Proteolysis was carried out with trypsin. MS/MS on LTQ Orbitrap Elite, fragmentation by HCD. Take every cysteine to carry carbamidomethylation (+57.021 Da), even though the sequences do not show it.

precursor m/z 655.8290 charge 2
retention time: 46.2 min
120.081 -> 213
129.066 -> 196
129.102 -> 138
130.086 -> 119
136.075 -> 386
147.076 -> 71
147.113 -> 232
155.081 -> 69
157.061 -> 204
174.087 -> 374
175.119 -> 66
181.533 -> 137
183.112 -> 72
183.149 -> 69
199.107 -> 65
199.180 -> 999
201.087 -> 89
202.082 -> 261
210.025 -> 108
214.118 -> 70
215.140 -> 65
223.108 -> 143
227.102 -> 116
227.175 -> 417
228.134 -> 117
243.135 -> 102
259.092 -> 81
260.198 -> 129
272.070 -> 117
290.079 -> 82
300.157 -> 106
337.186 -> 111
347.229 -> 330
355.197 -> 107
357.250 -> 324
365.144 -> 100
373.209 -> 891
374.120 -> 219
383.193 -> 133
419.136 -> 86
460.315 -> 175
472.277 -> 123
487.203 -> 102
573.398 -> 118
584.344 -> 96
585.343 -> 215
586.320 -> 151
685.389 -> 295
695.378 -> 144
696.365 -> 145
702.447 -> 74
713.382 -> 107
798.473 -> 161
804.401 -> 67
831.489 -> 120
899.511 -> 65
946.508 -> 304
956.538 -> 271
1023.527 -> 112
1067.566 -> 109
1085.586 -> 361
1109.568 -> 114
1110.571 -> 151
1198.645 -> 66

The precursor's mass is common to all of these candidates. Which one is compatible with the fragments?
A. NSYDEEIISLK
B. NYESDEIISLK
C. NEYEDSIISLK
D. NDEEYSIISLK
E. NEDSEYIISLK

A. b and y ions with a match: 11 for A, 6 for B, 6 for C, 5 for D and 6 for E.

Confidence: 99%
Assignments:
y1: 147.11
y2: 260.20
y3: 347.23
y4: 460.32
y5: 573.40
y6: 702.45
y7: 831.49
y8: 946.51
y9: 1109.57
b2: 202.08
b3: 365.14
y1-H2O: 129.10
y1-NH3: 130.09
a2: 174.09
int DEE: 374.12
int DEEI: 487.20
Imm-Y: 136.08
y9 iso1: 1110.57
Further peaks fit a co-eluting peptide: LLEGTIVNVPEK, 2+, precursor 656.38. Ions: b2 227.18, y3 373.21, y4 472.28, y5 586.32, y6 685.39, y7 798.47, y9 956.54, y10 1085.59